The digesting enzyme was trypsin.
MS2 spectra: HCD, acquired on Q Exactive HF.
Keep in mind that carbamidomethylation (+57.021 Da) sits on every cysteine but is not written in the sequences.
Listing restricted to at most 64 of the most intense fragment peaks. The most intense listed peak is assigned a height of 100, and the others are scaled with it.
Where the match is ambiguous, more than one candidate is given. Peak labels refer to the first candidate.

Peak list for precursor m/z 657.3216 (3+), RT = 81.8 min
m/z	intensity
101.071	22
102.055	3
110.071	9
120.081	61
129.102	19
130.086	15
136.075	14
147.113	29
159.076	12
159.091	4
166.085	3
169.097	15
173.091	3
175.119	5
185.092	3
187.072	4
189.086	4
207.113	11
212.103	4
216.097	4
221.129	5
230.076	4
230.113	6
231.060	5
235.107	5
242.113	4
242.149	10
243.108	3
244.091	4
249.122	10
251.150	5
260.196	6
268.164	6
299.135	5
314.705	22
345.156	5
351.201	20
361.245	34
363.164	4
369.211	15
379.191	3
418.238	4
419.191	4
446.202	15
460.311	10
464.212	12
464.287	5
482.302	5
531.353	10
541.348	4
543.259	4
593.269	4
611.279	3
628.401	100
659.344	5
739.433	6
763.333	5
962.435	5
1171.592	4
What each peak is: [(628.401, "y6"), (120.081, "immonium F"), (361.245, "y3"), (147.113, "y1"), (101.071, "immonium Q"), (314.705, "y6++"), (129.102, "y1-H2O"), (446.202, "b4-H2O"), (130.086, "y1-NH3"), (169.097, "int PA"), (369.211, "int PAVT"), (464.212, "b4"), (159.076, "int AD-CO"), (207.113, "a2"), (531.353, "y5"), (460.311, "y4"), (249.122, "int TF"), (260.196, "y2"), (268.164, "int PAV"), (739.433, "y7-NH3"), (230.113, "int QT"), (235.107, "b2"), (345.156, "b3-H2O"), (221.129, "int TF-CO"), (231.060, "int DD"), (363.164, "b3"), (187.072, "int AD"), (230.076, "int DN"), (1171.592, "y11"), (593.269, "b5-H2O"), (212.103, "int QT-H2O"), (189.086, "int ST"), (216.097, "int SQ"), (611.279, "b5"), (243.108, "int NQ"), (173.091, "int TA")]
Candidate: FSQTFSTADDNQPAVTIK
Confidence: 99%
Formula: C86H132N22O31; Theoretical neutral mass: 1968.9429 Da; Mass error: +0.0 ppm; Share of listed intensity explained: 79%; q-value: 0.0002; Precursor neutral mass: 1968.943 Da; Order not shown by the fragments: F1-S2, S6-T7, A8-Q12